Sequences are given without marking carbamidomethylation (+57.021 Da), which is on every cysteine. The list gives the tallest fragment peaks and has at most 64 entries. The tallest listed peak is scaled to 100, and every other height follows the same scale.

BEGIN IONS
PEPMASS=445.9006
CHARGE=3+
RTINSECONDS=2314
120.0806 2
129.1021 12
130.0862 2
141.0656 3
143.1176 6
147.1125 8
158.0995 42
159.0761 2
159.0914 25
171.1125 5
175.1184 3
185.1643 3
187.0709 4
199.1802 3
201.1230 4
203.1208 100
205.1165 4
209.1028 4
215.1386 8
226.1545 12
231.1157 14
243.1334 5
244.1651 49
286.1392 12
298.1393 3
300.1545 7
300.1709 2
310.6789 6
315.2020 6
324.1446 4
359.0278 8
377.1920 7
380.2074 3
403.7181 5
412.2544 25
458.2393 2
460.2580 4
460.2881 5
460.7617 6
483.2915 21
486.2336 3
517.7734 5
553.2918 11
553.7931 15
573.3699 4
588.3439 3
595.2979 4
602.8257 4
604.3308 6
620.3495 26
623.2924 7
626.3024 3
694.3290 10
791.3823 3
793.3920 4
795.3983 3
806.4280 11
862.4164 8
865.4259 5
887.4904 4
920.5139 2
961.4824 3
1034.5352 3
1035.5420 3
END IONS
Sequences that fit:
  MVADLWHAPAPK (confidence 0.99)
Modified residues: none
Monoisotopic mass: 1334.6805 Da
Bonds covered: 11 of 11
Termini: one end was not made by the enzyme
Assignments:
* 129.1021 = y1-H2O
* 130.0862 = y1-NH3
* 143.1176 = int. VA-CO
* 147.1125 = y1
* 159.0761 = int. AD-CO
* 159.0914 = Imm-W
* 171.1125 = int. VA
* 187.0709 = int. AD
* 203.1208 = a2
* 209.1028 = int. HA
* 226.1545 = y2-H2O
* 231.1157 = b2
* 244.1651 = y2
* 286.1392 = int. VAD
* 300.1545 = int. ADL
* 300.1709 = int. LW
* 310.6789 = y6 2+
* 315.2020 = y3
* 324.1446 = int. WH
* 377.1920 = int. HAPA
* 403.7181 = y7 2+
* 412.2544 = y4
* 460.2580 = y8 2+
* 483.2915 = y5
* 486.2336 = int. ADLW
* 517.7734 = y9 2+
* 553.2918 = y10 2+
* 553.7931 = y10 2+ iso1
* 595.2979 = b11 2+
* 602.8257 = y11 2+
* 620.3495 = y6
* 806.4280 = y7
* 1034.5352 = y9
* 1035.5420 = y9 iso1

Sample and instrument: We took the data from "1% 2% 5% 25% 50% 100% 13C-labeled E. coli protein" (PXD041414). The sample material stems from Escherichia coli. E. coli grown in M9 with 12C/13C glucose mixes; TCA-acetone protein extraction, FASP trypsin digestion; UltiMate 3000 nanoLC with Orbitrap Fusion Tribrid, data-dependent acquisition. Experimental condition: material: cells; medium: M9 minimal medium with glucose; extract: TCA-acetone protein extract, FASP tryptic digest; treatment: 13C-glucose labelling; dose: 5% 13C atom abundance. Proteins were cut into peptides with trypsin. These are HCD spectra acquired on Orbitrap Fusion.